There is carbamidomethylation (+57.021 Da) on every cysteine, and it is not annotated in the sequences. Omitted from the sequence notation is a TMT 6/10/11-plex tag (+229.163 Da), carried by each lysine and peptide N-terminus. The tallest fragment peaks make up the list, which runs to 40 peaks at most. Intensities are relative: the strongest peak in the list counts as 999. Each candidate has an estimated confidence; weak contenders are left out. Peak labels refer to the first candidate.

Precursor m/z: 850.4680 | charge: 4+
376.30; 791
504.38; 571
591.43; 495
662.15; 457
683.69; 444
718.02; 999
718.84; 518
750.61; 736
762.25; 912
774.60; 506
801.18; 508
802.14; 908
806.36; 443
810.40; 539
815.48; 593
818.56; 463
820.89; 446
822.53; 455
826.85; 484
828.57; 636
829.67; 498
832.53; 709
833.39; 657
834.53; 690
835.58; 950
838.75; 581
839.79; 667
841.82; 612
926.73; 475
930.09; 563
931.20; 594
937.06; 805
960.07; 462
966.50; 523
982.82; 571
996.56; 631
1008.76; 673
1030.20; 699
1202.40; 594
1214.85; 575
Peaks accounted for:
376.30  y1
504.38  y3
591.43  y4
762.25  y13²⁺
818.56  y14²⁺
926.73  y16²⁺
1202.40  y21²⁺
996.56  b6
982.82  b15²⁺
1214.85  b19²⁺
Call: FM[+15.9949]CAQLPNQVLESISIIDTPGILSGAK and a sodium ion in place of a proton (+21.982 Da), position not fixed by the fragments
Posterior probability: 0.30
Not ruled out: FMCAQLPNQVLESISIIDTP[+15.9949]GILSGAK + a sodium ion in place of a proton (+21.982 Da) (site open) - 0.05
The peaks do not settle the modification site.
Precursor neutral mass: 3397.843 Da

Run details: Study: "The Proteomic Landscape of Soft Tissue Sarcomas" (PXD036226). Sample: Homo sapiens. Recorded for this sample: material: formalin-fixed paraffin-embedded tumour tissue; clinical group: soft tissue sarcoma; mixed: 10 sarcoma patient samples plus pooled reference; fraction: high-pH fraction 04. Proteolysis was carried out with trypsin. The instrument was Orbitrap Fusion Lumos, and the fragmentation method was CID. Fragment masses are of low resolution, good to about 0.5 m/z.